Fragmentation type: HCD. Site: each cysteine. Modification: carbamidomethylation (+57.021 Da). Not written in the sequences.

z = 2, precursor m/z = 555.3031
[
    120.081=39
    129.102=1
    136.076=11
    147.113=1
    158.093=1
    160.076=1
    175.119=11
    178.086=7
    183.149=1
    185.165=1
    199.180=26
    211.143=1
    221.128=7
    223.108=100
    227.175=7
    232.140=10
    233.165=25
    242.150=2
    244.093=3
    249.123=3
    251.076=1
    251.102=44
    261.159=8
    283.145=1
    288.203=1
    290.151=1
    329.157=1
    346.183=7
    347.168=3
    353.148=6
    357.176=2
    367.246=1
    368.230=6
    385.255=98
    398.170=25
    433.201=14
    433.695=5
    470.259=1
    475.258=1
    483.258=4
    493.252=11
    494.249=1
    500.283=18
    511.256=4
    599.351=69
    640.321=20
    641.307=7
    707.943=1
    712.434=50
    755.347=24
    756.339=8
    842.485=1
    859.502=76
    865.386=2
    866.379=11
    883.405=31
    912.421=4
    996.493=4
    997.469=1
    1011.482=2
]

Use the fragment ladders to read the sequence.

The precursor at m/z 555.3031 with charge 2+ has a neutral mass of 1108.592 Da.

y series, reading in from the C-terminus, initial value water plus a proton (19.018):
y1 175.119: +156.101 = R
y2 288.203: +113.084 = L/I
y3 385.255: +97.052 = P
y4 500.283: +115.028 = D
y5 599.351: +99.068 = V
y6 712.434: +113.083 = L/I
y7 859.502: +147.068 = F
From the last y ion to the whole peptide (MH+): 250.10 = a gap that fits S + Y (order open)

b series, reading in from the N-terminus, initial value a proton (1.007):
b2 251.102: +250.095 = a gap that fits S + Y (order open)
b3 398.170: +147.068 = F
b4 511.256: +113.086 = L/I

Result: [250.095 Da]FLVDPLR, incomplete where a mass is shown. L stands for leucine or isoleucine, which have the same mass.

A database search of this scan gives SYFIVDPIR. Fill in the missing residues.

250.095 = SY (calculated 250.095)
The peptide's calculated mass is 1108.592 Da.

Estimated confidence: almost certain
Peak identities: 120.081: imm. F; 136.076: imm. Y; 158.093: y1-NH3; 175.119: y1; 183.149: internal PI-CO; 211.143: internal PI; 223.108: a2; 233.165: internal FI-CO; 251.102: b2; 261.159: internal FI; 288.203: y2; 367.246: y3-H2O; 368.230: y3-NH3; 385.255: y3; 398.170: b3; 475.258: internal FIVD; 483.258: y4-NH3; 500.283: y4; 511.256: b4; 599.351: y5; 712.434: y6; 842.485: y7-NH3; 859.502: y7